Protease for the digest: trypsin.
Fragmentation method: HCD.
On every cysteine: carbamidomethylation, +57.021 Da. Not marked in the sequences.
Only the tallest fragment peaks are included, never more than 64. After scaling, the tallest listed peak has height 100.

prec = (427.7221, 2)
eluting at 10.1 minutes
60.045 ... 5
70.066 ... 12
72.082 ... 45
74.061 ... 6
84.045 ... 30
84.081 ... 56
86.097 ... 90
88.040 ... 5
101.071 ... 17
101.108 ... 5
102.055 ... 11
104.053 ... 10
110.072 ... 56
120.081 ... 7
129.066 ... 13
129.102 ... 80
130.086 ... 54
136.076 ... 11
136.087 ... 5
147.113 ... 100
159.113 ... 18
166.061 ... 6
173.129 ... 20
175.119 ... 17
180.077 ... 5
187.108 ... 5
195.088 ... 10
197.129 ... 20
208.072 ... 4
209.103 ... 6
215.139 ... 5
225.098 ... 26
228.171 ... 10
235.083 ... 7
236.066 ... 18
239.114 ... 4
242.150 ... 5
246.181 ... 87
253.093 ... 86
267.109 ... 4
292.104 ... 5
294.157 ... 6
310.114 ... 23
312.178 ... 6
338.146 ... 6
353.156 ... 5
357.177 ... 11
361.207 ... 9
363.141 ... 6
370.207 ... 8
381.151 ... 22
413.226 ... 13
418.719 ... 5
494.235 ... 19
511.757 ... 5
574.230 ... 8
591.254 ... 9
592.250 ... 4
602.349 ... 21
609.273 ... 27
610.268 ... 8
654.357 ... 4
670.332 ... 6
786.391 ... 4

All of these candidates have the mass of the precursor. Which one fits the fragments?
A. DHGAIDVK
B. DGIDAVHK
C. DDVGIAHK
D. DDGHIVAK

Answer A: DHGAIDVK.

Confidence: high, 99%
Matched peaks:
147.113	y1
246.181	y2
361.207	y3
602.349	y6
370.207	y7^2+
253.093	b2
310.114	b3
381.151	b4
494.235	b5
129.102	y1-18
130.086	y1-17
228.171	y2-18
235.083	b2-18
292.104	b3-18
363.141	b4-18
591.254	b6-18
88.040	a1
225.098	a2
353.156	a4
418.719	precursor-18^2+
101.071	int. GA-28
129.066	int. GA
195.088	int. HG
242.150	int. GAI
357.177	int. GAID
72.082	immonium V
84.081	immonium K-17
86.097	immonium L/I
101.108	immonium K
110.072	immonium H